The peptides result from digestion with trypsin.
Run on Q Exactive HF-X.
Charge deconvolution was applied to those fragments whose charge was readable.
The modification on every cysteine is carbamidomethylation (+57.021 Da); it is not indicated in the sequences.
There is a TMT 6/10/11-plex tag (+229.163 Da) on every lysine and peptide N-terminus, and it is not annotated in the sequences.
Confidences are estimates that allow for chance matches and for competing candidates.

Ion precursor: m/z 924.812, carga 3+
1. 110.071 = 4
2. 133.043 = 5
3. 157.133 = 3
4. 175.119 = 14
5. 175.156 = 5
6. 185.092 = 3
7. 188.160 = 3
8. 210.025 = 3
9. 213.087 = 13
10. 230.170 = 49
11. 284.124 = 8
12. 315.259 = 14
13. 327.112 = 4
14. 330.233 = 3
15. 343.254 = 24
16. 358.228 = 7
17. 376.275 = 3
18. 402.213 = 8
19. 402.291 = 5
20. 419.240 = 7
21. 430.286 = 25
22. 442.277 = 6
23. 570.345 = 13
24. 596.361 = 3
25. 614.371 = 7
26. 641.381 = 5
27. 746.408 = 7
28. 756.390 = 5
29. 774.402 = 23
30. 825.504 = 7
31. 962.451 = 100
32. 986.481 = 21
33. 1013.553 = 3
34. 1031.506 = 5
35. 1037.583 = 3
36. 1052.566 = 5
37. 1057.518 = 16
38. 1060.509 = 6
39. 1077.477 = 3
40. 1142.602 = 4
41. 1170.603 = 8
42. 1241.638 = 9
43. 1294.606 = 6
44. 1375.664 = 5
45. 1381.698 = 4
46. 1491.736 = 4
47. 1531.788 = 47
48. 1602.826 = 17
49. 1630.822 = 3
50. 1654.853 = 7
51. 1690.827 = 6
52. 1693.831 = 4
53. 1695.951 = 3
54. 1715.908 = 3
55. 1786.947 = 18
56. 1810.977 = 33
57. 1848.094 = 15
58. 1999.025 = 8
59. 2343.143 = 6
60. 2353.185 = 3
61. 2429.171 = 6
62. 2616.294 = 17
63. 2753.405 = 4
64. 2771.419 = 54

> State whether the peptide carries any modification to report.
No reportable modification.

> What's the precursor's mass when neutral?
2771.414 Da, obtained as 3 × (m/z − 1.00728).

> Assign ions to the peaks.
[(962.45, "y_8"), (230.17, "cleaved tag"), (1531.79, "y_11"), (1810.98, "b_13"), (430.29, "b_2"), (343.25, "b_1"), (774.40, "b_5"), (986.48, "b_7"), (1786.95, "y_14"), (1602.83, "y_12"), (1057.52, "b_8"), (175.12, "y_1"), (315.26, "a_1"), (570.35, "PKD internal"), (213.09, "PD internal"), (1241.64, "b_10"), (1170.60, "b_9"), (284.12, "PDA internal"), (1999.03, "y_16"), (402.21, "y_3-NH3"), (746.41, "a_5"), (419.24, "y_3"), (614.37, "b_4"), (2343.14, "y_19"), (641.38, "APKD internal"), (402.29, "a_2"), (756.39, "b_5-H2O"), (133.04, "Imm-C(cam)"), (1142.60, "a_9"), (596.36, "b_4-H2O"), (185.09, "SP internal"), (1077.48, "y_9"), (1695.95, "b_12"), (1715.91, "y_13")]

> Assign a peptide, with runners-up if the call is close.
LSPSCPDALAPKDPCTANPFR, 0.99

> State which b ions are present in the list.
b1, b2, b4, b5, b7, b8, b9, b10, b12 and b13.

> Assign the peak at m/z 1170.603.
m/z 1170.603 = b_9; the first 9 residues (LSPSCPDAL), charge 1+.

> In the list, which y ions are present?
y1, y3, y8, y9, y11, y12, y13, y14, y16 and y19.

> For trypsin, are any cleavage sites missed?
Count: 1. Location: after K12.